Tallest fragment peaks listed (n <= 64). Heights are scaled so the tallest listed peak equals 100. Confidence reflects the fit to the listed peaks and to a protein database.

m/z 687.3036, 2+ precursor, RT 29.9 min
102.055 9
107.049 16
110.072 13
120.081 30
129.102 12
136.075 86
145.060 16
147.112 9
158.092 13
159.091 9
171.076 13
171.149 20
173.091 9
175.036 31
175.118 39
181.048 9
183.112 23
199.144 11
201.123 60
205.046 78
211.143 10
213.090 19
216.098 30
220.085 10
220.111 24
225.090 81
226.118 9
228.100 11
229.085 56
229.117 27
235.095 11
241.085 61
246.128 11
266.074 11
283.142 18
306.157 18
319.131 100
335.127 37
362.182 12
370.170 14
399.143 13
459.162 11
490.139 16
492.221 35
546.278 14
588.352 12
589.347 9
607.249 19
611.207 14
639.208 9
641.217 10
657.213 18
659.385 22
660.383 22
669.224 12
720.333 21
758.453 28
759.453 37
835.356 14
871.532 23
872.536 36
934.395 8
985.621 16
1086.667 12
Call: EVYFDLN[Deamidated]GEMR, probability 99%
Modifications: deamidation on N7; Elemental formula: C60H88N14O21S; Theoretical neutral mass: 1372.5969 Da; Precursor error: -3.1 ppm; Matched intensity: 25%; Bonds covered: 7 of 10; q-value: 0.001; Protein: Pyruvate carboxylase 1 (PYC1, P11154); Residues whose order the peaks leave open: E1-V2, Y3-F4, G8-E9
Fragment matches: a1 at 102.055, imm F at 120.081, imm Y at 136.075, y1-NH3 at 158.092, y1 at 175.118, a2 at 201.123, b2 at 229.117, y2 at 306.157, y4 at 492.221, y5 at 607.249, y6 at 720.333, y7 at 835.356

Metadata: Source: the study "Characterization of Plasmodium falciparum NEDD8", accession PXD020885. Sample source (organism): Saccharomyces cerevisiae. Experimental condition: strain: BY4741; material: anti-HA immunoprecipitate of cell lysate; genotype: rub1 deletion expressing HA-tagged P. falciparum NEDD8; treatment: anti-HA immunoprecipitation; medium: YPD; extract: in-gel tryptic digest. For digestion, trypsin was used. Spectra were acquired by HCD fragmentation; the instrument was Q Exactive HF.